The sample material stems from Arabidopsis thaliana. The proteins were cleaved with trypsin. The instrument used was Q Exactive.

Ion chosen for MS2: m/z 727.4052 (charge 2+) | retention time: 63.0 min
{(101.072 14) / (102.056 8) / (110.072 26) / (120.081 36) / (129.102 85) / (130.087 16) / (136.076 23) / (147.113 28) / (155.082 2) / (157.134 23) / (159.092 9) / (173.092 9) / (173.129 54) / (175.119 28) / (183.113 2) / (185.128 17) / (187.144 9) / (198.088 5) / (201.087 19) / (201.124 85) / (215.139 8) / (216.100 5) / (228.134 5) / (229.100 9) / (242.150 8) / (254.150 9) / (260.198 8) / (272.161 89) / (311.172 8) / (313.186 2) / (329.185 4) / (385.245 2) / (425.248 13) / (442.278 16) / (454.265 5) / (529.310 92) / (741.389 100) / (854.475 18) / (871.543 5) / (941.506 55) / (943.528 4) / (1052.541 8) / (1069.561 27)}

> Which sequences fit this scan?
SLALQSLPDSPGIR [0.99]

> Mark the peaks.
y1 at 175.12, y4 at 442.28, y5 at 529.31, y7 at 741.39, y8 at 854.48, y9 at 941.51, y10 at 1069.56, b2 at 201.12, b3 at 272.16, b4 at 385.25, y4-NH3 at 425.25, y10-NH3 at 1052.54, b2-H2O at 183.11, b3-H2O at 254.15, a2 at 173.13, int(PG) at 155.08, int(LA-CO) at 157.13, int(LA) at 185.13, int(QS-H2O) at 198.09, int(QS) at 216.10, int(LQ) at 242.15, int(LQS-H2O) at 311.17, int(ALQ) at 313.19, int(LQS) at 329.19, imm(Q) at 101.07